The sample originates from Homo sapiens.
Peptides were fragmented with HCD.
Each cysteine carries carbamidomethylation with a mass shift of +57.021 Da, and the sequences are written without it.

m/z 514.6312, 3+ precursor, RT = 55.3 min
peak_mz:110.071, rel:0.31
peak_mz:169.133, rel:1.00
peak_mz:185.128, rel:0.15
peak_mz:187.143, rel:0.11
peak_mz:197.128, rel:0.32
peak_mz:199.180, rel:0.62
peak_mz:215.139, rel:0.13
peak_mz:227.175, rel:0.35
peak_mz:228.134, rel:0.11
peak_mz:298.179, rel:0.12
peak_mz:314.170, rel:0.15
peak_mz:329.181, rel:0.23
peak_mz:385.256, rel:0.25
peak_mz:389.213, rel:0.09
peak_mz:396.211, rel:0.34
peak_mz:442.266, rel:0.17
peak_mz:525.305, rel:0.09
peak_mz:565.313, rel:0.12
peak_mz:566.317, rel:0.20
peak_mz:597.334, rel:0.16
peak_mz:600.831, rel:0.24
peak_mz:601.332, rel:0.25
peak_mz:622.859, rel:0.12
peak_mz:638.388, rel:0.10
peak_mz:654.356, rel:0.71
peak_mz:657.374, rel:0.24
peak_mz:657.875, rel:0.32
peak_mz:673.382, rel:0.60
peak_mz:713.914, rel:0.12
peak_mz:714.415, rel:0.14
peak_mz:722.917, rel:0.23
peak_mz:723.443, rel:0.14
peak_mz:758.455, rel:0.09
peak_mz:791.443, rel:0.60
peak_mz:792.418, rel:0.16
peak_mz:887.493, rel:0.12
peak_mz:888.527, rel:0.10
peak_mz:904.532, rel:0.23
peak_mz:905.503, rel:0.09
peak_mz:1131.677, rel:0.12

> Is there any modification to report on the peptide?
Nope.

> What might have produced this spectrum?
- PVTLNLLHGPDLPR, 0.99

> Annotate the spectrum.
m/z 110.071: imm(H)
m/z 169.133: a2
m/z 187.143: int(TL-CO)
m/z 197.128: b2
m/z 199.180: int(LL-CO)
m/z 215.139: int(TL)
m/z 227.175: int(LL)
m/z 228.134: int(LN)
m/z 298.179: b3
m/z 329.181: int(TLN)
m/z 385.256: y3
m/z 396.211: y7^2+
m/z 442.266: int(TLNL)
m/z 525.305: b5
m/z 566.317: y10^2+
m/z 597.334: y5
m/z 622.859: y11^2+
m/z 638.388: b6
m/z 654.356: y6
m/z 673.382: y12^2+
m/z 713.914: y13-H2O^2+
m/z 714.415: y13-H2O^2+ iso1
m/z 722.917: y13^2+
m/z 888.527: b8

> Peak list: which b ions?
b2, b3, b5, b6 and b8.